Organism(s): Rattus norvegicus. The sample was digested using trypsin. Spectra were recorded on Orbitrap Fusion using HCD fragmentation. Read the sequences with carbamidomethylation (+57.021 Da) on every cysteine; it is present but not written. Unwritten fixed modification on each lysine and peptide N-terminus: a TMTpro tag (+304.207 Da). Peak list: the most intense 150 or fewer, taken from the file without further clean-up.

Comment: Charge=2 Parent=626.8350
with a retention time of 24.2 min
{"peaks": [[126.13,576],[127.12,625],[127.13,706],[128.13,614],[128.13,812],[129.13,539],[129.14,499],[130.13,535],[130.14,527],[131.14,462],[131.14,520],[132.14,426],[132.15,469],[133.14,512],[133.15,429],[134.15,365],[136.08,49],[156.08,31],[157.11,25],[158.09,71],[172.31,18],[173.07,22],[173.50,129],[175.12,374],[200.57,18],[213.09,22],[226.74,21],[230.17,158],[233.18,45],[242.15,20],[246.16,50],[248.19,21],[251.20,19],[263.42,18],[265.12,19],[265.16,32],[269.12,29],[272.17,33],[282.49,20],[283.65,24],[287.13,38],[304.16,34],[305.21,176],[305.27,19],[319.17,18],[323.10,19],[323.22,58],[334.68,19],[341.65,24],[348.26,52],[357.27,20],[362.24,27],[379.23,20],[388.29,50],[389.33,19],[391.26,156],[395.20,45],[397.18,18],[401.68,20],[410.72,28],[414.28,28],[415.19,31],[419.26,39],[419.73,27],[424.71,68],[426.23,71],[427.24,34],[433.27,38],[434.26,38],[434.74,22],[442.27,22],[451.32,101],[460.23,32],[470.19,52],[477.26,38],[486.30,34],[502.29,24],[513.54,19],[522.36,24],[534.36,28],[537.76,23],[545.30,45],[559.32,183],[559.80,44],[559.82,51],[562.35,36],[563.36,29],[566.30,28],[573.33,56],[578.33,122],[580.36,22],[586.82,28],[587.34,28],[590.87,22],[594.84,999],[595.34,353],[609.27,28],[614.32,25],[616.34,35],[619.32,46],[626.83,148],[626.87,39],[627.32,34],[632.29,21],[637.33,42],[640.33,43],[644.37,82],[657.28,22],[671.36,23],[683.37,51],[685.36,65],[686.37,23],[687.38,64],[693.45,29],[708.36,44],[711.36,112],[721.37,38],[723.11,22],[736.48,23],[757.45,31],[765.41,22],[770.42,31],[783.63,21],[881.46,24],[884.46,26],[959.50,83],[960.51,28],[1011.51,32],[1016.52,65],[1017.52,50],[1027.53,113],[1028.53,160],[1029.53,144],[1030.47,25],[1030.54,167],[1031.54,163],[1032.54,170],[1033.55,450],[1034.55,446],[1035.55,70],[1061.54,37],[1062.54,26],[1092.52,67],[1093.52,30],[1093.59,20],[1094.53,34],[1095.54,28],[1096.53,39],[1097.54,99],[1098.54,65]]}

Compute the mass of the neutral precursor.
1251.655 Da. Working: subtract the proton mass 1.00728 from the m/z, then multiply by 2.

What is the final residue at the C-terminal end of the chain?
R (arginine).

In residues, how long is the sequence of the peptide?
The peptide is 8 residues long.

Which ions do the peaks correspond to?
mz,ion
175.12,y_1 +R
304.16,y_2 +E
545.30,y_4 +LQ
616.34,y_5 +A
687.38,y_6 +A
419.26,b_1 +N
566.30,b_2 +M(+15.99)
637.33,b_3 +A
708.36,b_4 +A
157.11,y_1-H2O
158.09,y_1-NH3
287.13,y_2-NH3
415.19,y_3-NH3
770.42,y_7-CH4SO
502.29,b_2-CH4SO
573.33,b_3-CH4SO
619.32,b_3-H2O
644.37,b_4-CH4SO
757.45,b_5-CH4SO
391.26,a_1
594.84,precursor-CH4SO²⁺
626.83,precursor²⁺
305.21,intact tag
126.13,reporter
127.12,reporter
127.13,reporter
128.13,reporter
128.13,reporter
129.13,reporter
129.14,reporter
130.13,reporter
130.14,reporter
131.14,reporter
131.14,reporter
132.14,reporter
132.15,reporter
133.14,reporter
133.15,reporter
134.15,reporter
595.34,precursor-CH4SO²⁺ isotope

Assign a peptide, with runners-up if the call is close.
NM(+15.99)AALQER - 0.99

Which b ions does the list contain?
b1, b2, b3 and b4.

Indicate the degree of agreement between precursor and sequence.
The error is -0.9 ppm relative to the theoretical m/z of 626.8356.

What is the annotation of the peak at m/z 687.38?
Peak m/z 687.38 -> y_6: the last 6 residues (AALQER), charge 1+.